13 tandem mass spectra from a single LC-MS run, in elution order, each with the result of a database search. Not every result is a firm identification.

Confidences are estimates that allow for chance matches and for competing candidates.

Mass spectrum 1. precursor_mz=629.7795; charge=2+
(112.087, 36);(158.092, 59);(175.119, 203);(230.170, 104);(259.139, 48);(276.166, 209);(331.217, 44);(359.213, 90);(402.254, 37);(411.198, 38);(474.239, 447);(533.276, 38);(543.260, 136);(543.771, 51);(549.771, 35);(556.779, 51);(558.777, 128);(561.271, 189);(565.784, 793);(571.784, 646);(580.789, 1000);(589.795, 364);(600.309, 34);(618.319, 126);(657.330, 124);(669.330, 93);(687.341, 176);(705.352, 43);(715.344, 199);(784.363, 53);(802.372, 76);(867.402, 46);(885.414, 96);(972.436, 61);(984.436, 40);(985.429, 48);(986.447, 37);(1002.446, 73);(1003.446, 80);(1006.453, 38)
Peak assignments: imm(R-NH3) at 112.09; y1-NH3 at 158.09; y1 at 175.12; intact tag at 230.17; y2-NH3 at 259.14; y2 at 276.17; a1 at 331.22; b1 at 359.21; b2 at 474.24; b3-H3PO4 at 543.26; precursor-H3PO4²⁺ at 580.79; y6-H2O at 600.31; y6 at 618.32; y7-H3PO4 at 687.34; b6-H3PO4 at 784.36; y8-H3PO4 at 802.37; b7-H3PO4 at 885.41
Interpretation: [TMT6plex]-EDS[Phospho]PGSTTR 0.60; [TMT6plex]-EDSPGS[Phospho]TTR 0.35; [TMT6plex]-EDSPGST[Phospho]TR 0.05
Too few site-determining ions to place the modification firmly.

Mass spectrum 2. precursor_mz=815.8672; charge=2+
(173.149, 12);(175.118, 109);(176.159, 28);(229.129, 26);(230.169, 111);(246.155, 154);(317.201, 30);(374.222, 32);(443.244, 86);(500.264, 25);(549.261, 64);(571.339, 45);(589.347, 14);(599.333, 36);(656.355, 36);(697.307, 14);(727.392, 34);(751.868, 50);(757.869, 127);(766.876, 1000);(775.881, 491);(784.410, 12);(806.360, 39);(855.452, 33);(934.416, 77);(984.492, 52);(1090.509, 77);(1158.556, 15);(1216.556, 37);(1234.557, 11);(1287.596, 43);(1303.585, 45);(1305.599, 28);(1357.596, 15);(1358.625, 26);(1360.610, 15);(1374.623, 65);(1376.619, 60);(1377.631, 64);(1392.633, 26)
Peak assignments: y1 at 175.12; y2-NH3 at 229.13; intact tag at 230.17; y2 at 246.16; b1 at 317.20; b2 at 374.22; b3-H3PO4 at 443.24; b4-H3PO4 at 500.26; y5 at 549.26; b5-H3PO4 at 599.33; b6-H3PO4 at 656.36; b5 at 697.31; b7-H3PO4 at 727.39; precursor-H3PO4²⁺ at 766.88; b8-H3PO4 at 784.41; y8 at 806.36; b9-H3PO4 at 855.45; y10 at 934.42; b10-H3PO4 at 984.49; y12 at 1090.51; b12-H3PO4 at 1158.56; y14-H3PO4 at 1216.56; b13-H3PO4 at 1287.60; b14-H3PO4 at 1358.63
Interpretation: [TMT6plex]-SGS[Phospho]GVGAGAESSEAR 0.98
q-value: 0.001
Stretches of unproven order: G4-V5, G6-A7, G8-E10, S11-E13

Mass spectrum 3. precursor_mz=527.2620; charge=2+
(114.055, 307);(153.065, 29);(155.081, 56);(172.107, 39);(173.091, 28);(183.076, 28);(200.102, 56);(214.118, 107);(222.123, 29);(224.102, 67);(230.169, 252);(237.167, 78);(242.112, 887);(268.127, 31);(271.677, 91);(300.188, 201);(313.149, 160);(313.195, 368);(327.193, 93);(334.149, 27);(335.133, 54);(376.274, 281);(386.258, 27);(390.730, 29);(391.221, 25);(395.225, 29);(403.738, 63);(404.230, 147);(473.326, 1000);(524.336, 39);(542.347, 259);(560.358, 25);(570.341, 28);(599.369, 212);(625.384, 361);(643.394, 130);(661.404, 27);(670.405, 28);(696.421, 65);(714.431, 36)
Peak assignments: b1 at 114.06; AT-H2O internal at 155.08; QA-CO internal at 172.11; AT internal at 173.09; QA internal at 200.10; a2 at 214.12; b2-H2O at 224.10; intact tag at 230.17; b2 at 242.11; b3 at 313.15; y1 at 376.27; y2 at 473.33; y3-H3PO4 at 542.35; y4-H3PO4 at 643.39; y5-H3PO4 at 714.43
Interpretation: [Acetyl]-AQATS[Phospho]PK[TMT6plex] 0.95
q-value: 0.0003
Stretches of unproven order: T4-S5

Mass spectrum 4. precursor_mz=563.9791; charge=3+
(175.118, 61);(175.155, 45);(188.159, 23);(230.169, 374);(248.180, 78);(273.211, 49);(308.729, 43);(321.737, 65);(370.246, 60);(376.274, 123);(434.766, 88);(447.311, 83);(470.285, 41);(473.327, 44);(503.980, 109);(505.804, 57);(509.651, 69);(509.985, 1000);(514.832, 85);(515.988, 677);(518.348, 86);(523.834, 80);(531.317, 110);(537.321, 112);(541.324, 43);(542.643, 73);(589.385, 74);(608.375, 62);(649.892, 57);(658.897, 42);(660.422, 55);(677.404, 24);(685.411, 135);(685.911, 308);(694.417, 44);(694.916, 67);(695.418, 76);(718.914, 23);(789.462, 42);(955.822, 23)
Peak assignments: intact tag at 230.17; y1 at 376.27; y2 at 447.31; y3 at 518.35; precursor-H3PO4³⁺ at 531.32; precursor-CH4SO³⁺ at 542.64; y4 at 589.39; y8-H3PO4²⁺ at 608.38; y5 at 660.42; y6 at 789.46
Interpretation: [TMT6plex]-M[Oxidation]K[TMT6plex]S[Phospho]EAAAAK[TMT6plex] 0.90
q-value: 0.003
Stretches of unproven order: M1-S3

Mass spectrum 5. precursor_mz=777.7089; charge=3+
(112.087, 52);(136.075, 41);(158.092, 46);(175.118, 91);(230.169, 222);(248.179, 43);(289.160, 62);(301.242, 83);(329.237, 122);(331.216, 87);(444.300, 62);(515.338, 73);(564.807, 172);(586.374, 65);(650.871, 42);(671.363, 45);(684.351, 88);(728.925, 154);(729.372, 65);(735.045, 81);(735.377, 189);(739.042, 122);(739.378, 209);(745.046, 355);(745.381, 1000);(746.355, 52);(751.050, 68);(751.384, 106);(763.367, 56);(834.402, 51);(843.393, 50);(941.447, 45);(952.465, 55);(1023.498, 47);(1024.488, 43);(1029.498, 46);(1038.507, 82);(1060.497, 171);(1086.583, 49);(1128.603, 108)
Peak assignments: imm(R-NH3) at 112.09; y1-NH3 at 158.09; y1 at 175.12; intact tag at 230.17; b1 at 331.22; b2 at 444.30; b3 at 515.34; b4 at 586.37; precursor-H3PO4³⁺ at 745.05; y16²⁺ at 746.36; y9 at 763.37; y10 at 834.40; b7 at 941.45; y12 at 1060.50
Interpretation: [TMT6plex]-TLAAS[Phospho]STSSRPEAASAGASGSR 0.50; [TMT6plex]-TLAASS[Phospho]TSSRPEAASAGASGSR 0.40
Too few site-determining ions to place the modification firmly.

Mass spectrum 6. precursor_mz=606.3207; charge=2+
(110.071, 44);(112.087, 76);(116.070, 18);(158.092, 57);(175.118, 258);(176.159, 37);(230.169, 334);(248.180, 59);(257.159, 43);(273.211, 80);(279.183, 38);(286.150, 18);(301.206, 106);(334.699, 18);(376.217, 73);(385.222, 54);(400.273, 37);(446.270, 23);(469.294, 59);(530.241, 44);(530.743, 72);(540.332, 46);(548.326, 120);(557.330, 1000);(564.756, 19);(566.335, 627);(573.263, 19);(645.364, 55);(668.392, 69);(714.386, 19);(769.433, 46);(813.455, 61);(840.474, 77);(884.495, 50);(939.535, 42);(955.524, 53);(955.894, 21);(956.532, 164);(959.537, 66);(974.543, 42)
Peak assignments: imm(R-NH3) at 112.09; y1-NH3 at 158.09; y1 at 175.12; intact tag at 230.17; y2-NH3 at 257.16; a1 at 273.21; b1 at 301.21; b2 at 400.27; y4 at 446.27; b3-H3PO4 at 469.29; b4-H3PO4 at 540.33; precursor-H3PO4²⁺ at 557.33; y6 at 645.36; b5-H3PO4 at 668.39; y7-H3PO4 at 714.39; b6-H3PO4 at 769.43; y8-H3PO4 at 813.46; b7-H3PO4 at 840.47; b8-H3PO4 at 939.54
Interpretation: [TMT6plex]-AVS[Phospho]AQTAVR 0.99
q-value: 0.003
Stretches of unproven order: A4-Q5, T6-V8

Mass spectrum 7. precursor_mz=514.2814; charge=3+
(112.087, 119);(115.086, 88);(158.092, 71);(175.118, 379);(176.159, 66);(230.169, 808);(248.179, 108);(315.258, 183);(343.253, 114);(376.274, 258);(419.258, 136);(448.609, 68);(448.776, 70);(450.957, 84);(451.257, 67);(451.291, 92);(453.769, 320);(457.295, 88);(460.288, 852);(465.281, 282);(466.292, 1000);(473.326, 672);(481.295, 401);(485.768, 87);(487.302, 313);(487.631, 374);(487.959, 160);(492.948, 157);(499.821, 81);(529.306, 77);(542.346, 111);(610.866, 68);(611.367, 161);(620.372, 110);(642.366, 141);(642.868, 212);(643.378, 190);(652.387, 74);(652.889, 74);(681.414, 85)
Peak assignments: imm(R-NH3) at 112.09; intact tag at 230.17; a1 at 315.26; b1 at 343.25; y1 at 376.27; b6²⁺ at 451.26; y2 at 473.33; b7-H3PO4²⁺ at 485.77; precursor-CH4SO³⁺ at 492.95; y3-H3PO4 at 542.35; b5-CH4SO at 681.41
Interpretation: [TMT6plex]-LM[Oxidation]SPARS[Phospho]PK[TMT6plex] 0.85; [TMT6plex]-LM[Oxidation]S[Phospho]PARSPK[TMT6plex] 0.10
Too few site-determining ions to place the modification firmly.
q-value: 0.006
Stretches of unproven order: M2-R6

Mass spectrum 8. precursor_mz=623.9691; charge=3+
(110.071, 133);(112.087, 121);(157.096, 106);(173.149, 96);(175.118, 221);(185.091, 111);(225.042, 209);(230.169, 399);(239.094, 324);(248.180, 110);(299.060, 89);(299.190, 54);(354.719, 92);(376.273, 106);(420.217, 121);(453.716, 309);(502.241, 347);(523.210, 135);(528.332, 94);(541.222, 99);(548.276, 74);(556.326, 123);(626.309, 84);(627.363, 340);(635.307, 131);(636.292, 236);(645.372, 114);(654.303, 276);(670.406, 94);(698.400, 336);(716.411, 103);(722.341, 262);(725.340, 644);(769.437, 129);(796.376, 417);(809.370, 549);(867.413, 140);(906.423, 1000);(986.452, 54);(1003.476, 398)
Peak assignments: imm(R-NH3) at 112.09; PS-CO internal at 157.10; y1 at 175.12; PS internal at 185.09; intact tag at 230.17; y4 at 420.22; y9²⁺ at 453.72; y10²⁺ at 502.24; b3-H2O at 523.21; b3 at 541.22; y5 at 548.28; b4-H3PO4 at 556.33; a4 at 626.31; b5-H3PO4 at 627.36; y6 at 635.31; b4-H2O at 636.29; b4 at 654.30; b6-H3PO4 at 698.40; y7 at 722.34; b5 at 725.34; b7-H3PO4 at 769.44; b6 at 796.38; y8 at 809.37; b7 at 867.41; y9 at 906.42; y10-NH3 at 986.45; y10 at 1003.48
Interpretation: [TMT6plex]-S[Phospho]GSLAAAPPSSSQASSR 0.95
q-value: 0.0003
Stretches of unproven order: S1-S3, A14-S16

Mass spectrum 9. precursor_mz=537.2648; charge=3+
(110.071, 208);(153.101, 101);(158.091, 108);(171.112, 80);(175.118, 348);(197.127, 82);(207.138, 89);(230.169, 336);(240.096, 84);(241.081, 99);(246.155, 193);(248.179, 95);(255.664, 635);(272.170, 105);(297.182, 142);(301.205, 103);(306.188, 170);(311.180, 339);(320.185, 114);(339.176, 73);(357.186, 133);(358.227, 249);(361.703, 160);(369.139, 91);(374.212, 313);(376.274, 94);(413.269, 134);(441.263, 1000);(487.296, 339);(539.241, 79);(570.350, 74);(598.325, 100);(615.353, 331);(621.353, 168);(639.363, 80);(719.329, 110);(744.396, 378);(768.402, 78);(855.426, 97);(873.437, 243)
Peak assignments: y1-NH3 at 158.09; y1 at 175.12; intact tag at 230.17; y2 at 246.16; b1 at 301.21; y3-NH3 at 357.19; b2 at 358.23; y3 at 374.21; b3-H3PO4 at 441.26; y4 at 487.30; b3 at 539.24; y5-NH3 at 598.33; y5 at 615.35; b5-H3PO4 at 639.36; b5-H2O at 719.33; y6 at 744.40; b6-H3PO4 at 768.40; y7-H2O at 855.43; y7 at 873.44
Interpretation: [TMT6plex]-AGT[Phospho]PTEEQIQAR 0.99
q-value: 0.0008
Stretches of unproven order: P4-T5

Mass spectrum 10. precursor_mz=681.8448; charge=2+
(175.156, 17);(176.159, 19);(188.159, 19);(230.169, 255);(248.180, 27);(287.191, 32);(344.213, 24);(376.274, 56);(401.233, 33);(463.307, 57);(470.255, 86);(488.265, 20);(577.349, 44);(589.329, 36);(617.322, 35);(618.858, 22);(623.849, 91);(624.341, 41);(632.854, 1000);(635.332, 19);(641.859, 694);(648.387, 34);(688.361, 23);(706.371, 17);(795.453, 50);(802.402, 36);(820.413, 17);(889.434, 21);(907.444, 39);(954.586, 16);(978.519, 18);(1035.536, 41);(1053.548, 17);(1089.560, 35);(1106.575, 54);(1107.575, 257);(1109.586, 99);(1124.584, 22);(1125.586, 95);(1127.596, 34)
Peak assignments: intact tag at 230.17; b1 at 287.19; b2 at 344.21; y1 at 376.27; b3 at 401.23; y2 at 463.31; b4-H3PO4 at 470.26; y3 at 577.35; b5-H3PO4 at 617.32; precursor-H3PO4²⁺ at 632.85; y4 at 648.39; b6-H3PO4 at 688.36; y5 at 795.45; b7-H3PO4 at 802.40; b8-H3PO4 at 889.43; y8-H3PO4 at 978.52
Interpretation: [TMT6plex]-GGGS[Phospho]FANSK[TMT6plex] 0.99
Stretches of unproven order: none

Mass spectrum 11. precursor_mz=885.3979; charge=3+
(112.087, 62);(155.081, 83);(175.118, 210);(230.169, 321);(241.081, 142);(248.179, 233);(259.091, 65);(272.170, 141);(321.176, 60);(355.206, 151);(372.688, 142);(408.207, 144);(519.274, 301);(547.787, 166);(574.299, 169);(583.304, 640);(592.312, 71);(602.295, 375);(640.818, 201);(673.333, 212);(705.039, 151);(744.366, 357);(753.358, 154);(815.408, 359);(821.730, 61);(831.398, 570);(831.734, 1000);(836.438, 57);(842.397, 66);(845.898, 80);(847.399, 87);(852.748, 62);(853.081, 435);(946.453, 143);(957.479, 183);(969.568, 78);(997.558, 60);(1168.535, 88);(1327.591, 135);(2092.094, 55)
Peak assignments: imm(R-NH3) at 112.09; GP internal at 155.08; y1 at 175.12; intact tag at 230.17; y2 at 272.17; y6-H3PO4²⁺ at 321.18; y10-H3PO4²⁺ at 519.27; y11-H3PO4²⁺ at 547.79; a4 at 574.30; y12-H3PO4²⁺ at 583.30; b4 at 602.30; y13-H3PO4²⁺ at 640.82; b5 at 673.33; b6 at 744.37; b7 at 815.41; b9 at 957.48; b13-CH4SO at 1327.59
Interpretation: [TMT6plex]-GAEDAAAAAM[Oxidation]GDDAGPGIESS[Phospho]RGPR 0.50; [TMT6plex]-GAEDAAAAAM[Oxidation]GDDAGPGIES[Phospho]SRGPR 0.45
Too few site-determining ions to place the modification firmly.

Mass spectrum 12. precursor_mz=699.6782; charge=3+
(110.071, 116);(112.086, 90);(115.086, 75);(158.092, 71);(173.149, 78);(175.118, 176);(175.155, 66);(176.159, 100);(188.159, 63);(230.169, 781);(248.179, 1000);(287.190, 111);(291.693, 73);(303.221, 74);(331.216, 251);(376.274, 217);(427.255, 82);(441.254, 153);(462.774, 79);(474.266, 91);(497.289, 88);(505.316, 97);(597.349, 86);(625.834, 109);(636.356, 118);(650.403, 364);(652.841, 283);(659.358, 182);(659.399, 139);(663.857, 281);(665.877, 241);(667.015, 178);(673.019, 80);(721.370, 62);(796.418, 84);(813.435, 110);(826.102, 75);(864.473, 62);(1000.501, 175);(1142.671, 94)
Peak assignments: imm(R-NH3) at 112.09; y1-NH3 at 158.09; y1 at 175.12; intact tag at 230.17; a1 at 303.22; b1 at 331.22; y4 at 474.27; y13²⁺ at 663.86; precursor-H3PO4³⁺ at 667.02; y14²⁺ at 721.37; y10 at 1000.50
Interpretation: [TMT6plex]-TS[Phospho]SADGLRPAASAELGER 0.55; [TMT6plex]-TSS[Phospho]ADGLRPAASAELGER 0.35
Too few site-determining ions to place the modification firmly.

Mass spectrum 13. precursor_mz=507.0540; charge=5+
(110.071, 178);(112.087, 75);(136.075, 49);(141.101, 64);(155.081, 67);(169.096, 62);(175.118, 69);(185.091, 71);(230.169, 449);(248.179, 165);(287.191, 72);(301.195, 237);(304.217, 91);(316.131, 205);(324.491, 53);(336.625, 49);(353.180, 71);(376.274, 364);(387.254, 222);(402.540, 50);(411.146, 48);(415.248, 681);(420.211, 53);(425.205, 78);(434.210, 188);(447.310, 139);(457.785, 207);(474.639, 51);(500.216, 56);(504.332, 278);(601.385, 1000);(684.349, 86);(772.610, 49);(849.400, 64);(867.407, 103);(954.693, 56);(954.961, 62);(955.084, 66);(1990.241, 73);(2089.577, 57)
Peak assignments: PA-CO internal at 141.10; PG internal at 155.08; PA internal at 169.10; PS internal at 185.09; intact tag at 230.17; b1 at 287.19; y4²⁺ at 301.20; PAM[Oxidation] internal at 316.13; PSPA internal at 353.18; y1 at 376.27; a2 at 387.25; b2 at 415.25; y2 at 447.31; PSPAM[Oxidation] internal at 500.22; y3 at 504.33; y4 at 601.39; b5 at 684.35; b8-H3PO4 at 867.41
Interpretation: [TMT6plex]-GQPGDGS[Phospho]GPLQQPSPAM[Oxidation]PGAK[TMT6plex] 0.85
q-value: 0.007
Stretches of unproven order: P3-D5, G6-M17

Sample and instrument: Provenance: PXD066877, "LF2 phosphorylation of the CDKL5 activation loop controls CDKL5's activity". Organism(s): Chlamydomonas reinhardtii. Conditions of this sample: method: TMT 6-plex, Q Exactive Plus. Protein cleavage by trypsin. Acquired with HCD fragmentation.